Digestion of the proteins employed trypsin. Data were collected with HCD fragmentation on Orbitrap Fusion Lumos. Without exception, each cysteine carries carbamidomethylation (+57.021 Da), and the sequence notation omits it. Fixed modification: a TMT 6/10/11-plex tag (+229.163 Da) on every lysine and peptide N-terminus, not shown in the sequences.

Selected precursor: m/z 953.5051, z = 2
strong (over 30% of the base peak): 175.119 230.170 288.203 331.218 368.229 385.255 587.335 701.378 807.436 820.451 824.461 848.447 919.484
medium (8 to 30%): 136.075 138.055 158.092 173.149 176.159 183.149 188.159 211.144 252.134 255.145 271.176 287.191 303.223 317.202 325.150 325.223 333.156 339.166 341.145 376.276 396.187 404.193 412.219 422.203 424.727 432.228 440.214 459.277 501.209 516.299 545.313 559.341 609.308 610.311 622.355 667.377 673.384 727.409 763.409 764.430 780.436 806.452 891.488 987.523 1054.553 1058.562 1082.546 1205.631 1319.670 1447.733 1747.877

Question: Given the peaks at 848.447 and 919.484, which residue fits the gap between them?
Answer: Gap 71.037: alanine (A), residue mass 71.037.

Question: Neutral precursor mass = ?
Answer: By the relation M = (m/z − 1.00728) × 2, M is 1904.996 Da.

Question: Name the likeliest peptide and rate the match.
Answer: TQGANFAYPPGSTPIR, 0.99

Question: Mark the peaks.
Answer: imm Y (136.075); y1-NH3 (158.092); y1 (175.119); PI-CO internal (183.149); PI internal (211.144); tag ion (230.170); PPG internal (252.134); y2-NH3 (271.176); y2 (288.203); a1 (303.223); b1 (331.218); ANF internal (333.156); PPGS internal (339.166); y3-NH3 (368.229); y3 (385.255); ANFA internal (404.193); PPGST internal (440.214); b2 (459.277); b3 (516.299); a4 (559.341); b4 (587.335); a5 (673.384); b5 (701.378); y7 (727.409); y8-H2O (806.452); y8-NH3 (807.436); a6 (820.451); y8 (824.461); b6 (848.447); a7 (891.488); b7 (919.484); y9 (987.523); a8 (1054.553); y10 (1058.562); b8 (1082.546); y11 (1205.631); y12 (1319.670); y14 (1447.733)

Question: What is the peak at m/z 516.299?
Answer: m/z 516.299 is b3: the first 3 residues (TQG), charge 1+.

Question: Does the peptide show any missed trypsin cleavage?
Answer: No missed sites.

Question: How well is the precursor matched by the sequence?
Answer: The computed m/z is 953.5047; the error is therefore +0.5 ppm.